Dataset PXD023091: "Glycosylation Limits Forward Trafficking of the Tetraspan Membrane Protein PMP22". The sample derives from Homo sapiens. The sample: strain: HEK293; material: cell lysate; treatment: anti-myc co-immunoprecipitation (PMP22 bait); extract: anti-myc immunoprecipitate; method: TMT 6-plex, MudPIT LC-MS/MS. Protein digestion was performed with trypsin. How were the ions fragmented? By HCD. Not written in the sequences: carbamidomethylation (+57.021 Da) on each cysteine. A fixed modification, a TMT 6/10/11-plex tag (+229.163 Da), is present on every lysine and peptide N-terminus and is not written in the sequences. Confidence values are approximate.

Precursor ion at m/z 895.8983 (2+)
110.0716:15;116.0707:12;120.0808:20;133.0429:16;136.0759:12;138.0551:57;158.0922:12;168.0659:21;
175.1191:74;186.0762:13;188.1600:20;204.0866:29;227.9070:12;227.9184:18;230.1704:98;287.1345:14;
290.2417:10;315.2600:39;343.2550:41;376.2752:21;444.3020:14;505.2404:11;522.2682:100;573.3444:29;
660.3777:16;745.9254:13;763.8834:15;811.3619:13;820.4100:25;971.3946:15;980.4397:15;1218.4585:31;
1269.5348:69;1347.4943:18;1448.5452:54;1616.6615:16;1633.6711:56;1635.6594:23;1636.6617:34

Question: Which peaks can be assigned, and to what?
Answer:
ion	m/z
y1	175.1191
y4	522.2682
y7	811.3619
y8	971.3946
y10	1218.4585
y11	1347.4943
y12	1448.5452
b1	343.2550
b2	444.3020
b3	573.3444
b4	660.3777
b5	820.4100
b6	980.4397
b9	1269.5348
b12	1616.6615
y1-NH3	158.0922
y2-NH3	287.1345
y4-NH3	505.2404
a1	315.2600
immonium F	120.0808
immonium C(cam)	133.0429
tag ion	230.1704

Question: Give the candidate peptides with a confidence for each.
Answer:
* LTESCCSSDAFER (99%)

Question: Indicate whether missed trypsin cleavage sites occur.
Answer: None.

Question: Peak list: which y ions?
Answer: y1, y4, y7, y8, y10, y11 and y12.